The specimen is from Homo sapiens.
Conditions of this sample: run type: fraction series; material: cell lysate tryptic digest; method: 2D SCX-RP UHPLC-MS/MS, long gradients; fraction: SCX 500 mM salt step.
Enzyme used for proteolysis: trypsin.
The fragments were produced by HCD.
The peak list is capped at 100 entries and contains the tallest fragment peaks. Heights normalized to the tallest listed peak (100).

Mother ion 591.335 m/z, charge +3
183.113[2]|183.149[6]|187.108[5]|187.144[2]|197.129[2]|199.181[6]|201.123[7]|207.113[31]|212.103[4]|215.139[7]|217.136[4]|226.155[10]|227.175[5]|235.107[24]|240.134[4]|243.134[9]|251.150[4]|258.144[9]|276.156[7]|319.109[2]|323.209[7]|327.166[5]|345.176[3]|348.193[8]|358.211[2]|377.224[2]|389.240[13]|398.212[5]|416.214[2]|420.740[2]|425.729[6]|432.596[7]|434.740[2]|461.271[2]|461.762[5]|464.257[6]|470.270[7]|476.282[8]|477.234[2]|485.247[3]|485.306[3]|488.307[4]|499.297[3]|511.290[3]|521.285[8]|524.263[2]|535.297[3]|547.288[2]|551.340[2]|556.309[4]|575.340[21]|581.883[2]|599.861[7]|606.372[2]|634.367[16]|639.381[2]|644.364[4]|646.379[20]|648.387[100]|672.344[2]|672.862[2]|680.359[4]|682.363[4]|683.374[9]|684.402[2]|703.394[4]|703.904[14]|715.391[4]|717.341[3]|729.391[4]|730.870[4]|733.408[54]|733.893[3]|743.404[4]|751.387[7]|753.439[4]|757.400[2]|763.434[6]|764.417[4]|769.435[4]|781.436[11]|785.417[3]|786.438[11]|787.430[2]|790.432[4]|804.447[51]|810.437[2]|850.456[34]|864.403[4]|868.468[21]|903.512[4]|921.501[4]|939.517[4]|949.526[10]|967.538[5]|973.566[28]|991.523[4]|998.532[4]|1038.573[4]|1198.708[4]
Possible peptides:
1. VNIHGIFSVASASVIEK with an M+1 precursor (0.90)
PTMs: none; Explained intensity: 53%; Bonds covered: 12 of 16; Precursor neutral mass: 1770.983 Da (M+1 peak); Residues the ladder does not order: V1-H4, E16-K17
Peak identities:
mz,ion
187.108,internal SV
207.113,internal FS-CO
215.139,internal IE-CO
235.107,internal FS
243.134,internal IE
251.150,internal IH
258.144,y2-H2O
276.156,y2
345.176,internal SVAS
348.193,internal IFS
389.240,y3
425.729,b8-H2O++
434.740,b8++
464.257,b4
488.307,y4
521.285,b5
575.340,y5
606.372,a6
634.367,b6
646.379,y6
715.391,y7-H2O
733.408,y7
753.439,a7
763.434,b7-H2O
764.417,b7-NH3
781.436,b7
786.438,y8-H2O
787.430,y8-NH3
804.447,y8
850.456,b8-H2O
868.468,b8
903.512,y9
949.526,b9-H2O
967.538,b9
1038.573,b10